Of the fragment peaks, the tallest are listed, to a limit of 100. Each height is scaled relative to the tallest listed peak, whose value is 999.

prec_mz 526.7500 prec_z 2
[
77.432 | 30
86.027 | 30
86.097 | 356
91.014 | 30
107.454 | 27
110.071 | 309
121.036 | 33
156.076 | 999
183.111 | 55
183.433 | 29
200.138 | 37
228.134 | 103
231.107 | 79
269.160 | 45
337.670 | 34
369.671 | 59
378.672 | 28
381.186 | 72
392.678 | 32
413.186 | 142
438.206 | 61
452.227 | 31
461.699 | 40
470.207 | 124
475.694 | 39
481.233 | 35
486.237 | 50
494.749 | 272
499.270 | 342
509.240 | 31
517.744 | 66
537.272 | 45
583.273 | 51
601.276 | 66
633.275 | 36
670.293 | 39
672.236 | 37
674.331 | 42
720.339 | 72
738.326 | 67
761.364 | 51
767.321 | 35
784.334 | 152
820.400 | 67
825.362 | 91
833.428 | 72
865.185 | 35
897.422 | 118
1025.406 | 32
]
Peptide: LNSHM(+15.99)NALH
P(correct): 0.99
Formula: C43H69N15O14S | Mass error: -1.4 ppm | Cleavages seen: 6 of 8 | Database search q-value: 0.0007 | Source protein: Glucose-6-phosphate 1-dehydrogenase (G6PD, P11413) | Measured neutral mass: 1051.485 Da
Peak labels: 156.08 y1 | 269.16 y2 | 601.28 y5 | 738.33 y6 | 369.67 y6^2 | 825.36 y7 | 413.19 y7^2 | 470.21 y8^2 | 228.13 b2 | 452.23 b4 | 784.33 b7 | 392.68 b7^2 | 897.42 b8 | 674.33 y6-CH4SO | 337.67 y6-CH4SO^2 | 761.36 y7-CH4SO | 381.19 y7-CH4SO^2 | 438.21 y8-CH4SO^2 | 461.70 y8-NH3^2 | 720.34 b7-CH4SO | 833.43 b8-CH4SO | 200.14 a2 | 494.75 prec-CH4SO^2 | 517.74 prec-H2O^2 | 86.10 L/I immonium | 110.07 H immonium

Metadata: Organism(s): Homo sapiens. Conditions of this sample: strain: HEK293T; material: immunoprecipitated Flag-tagged G6PD (gel band); extract: anti-Flag immunoprecipitation, in-gel tryptic digest. The digest was prepared with trypsin. The peptide ions were fragmented by HCD; the mass spectrometer was Q Exactive.